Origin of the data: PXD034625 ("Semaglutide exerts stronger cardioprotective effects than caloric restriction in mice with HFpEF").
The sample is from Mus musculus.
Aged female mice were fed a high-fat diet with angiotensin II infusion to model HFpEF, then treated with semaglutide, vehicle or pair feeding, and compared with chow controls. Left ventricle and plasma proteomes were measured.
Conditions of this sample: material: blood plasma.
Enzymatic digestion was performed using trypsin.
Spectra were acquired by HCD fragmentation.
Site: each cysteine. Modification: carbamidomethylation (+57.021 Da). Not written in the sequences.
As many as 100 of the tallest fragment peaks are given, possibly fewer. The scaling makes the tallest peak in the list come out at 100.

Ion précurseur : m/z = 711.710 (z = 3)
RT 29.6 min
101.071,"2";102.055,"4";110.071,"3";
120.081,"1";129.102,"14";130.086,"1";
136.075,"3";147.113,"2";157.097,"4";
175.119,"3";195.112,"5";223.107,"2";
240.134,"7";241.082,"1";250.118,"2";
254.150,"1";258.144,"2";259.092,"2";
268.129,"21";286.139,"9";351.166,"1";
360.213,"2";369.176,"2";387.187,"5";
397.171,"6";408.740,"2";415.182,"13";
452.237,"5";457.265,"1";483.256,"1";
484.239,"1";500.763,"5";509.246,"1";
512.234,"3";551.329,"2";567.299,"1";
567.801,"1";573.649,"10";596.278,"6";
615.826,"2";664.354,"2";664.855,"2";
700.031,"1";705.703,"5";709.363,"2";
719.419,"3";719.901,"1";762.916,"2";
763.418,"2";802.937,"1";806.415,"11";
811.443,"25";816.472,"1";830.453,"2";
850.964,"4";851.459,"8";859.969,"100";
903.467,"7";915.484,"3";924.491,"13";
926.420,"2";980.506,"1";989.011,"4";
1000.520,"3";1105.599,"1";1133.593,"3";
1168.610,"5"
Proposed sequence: (+27.99)-KEEPPSLRPAPPPISGGGYR
Confidence: 80%
Lower-ranked matches: K(+27.99)EEPPSLRPAPPPISGGGYR, 10%
Protein match: Fibrinogen beta chain (Fgb, Q8K0E8) | Residues: 43-62 | Organism: Mus musculus | Observed mass: 2132.108 Da
Peak identities (first sequence): {"102.055": "Imm-E", "129.102": "a1", "136.075": "Imm-Y", "157.097": "b1", "175.119": "y1", "195.112": "internal PP", "241.082": "internal EE-H2O", "258.144": "a2", "259.092": "internal EE", "268.129": "b2-H2O", "286.139": "b2", "387.187": "a3", "397.171": "b3-H2O", "415.182": "b3", "452.237": "y9^2", "483.256": "b8^2", "484.239": "a4", "500.763": "y10^2", "509.246": "y5", "512.234": "b4", "551.329": "internal PPSLR", "567.299": "b10^2", "567.801": "b10^2 iso1", "573.649": "y17^3", "596.278": "y6", "615.826": "b11^2", "664.354": "b12^2", "664.855": "b12^2 iso1", "705.703": "parent-H2O^3", "709.363": "y7", "762.916": "y15^2", "763.418": "y15^2 iso1", "802.937": "y16-NH3^2", "806.415": "y8", "811.443": "y16^2", "850.964": "y17-H2O^2", "851.459": "y17-NH3^2", "859.969": "y17^2", "903.467": "y9", "915.484": "y18-H2O^2", "924.491": "y18^2", "980.506": "y19-NH3^2", "989.011": "y19^2", "1000.520": "y10", "1105.599": "a10", "1133.593": "b10", "1168.610": "y12"}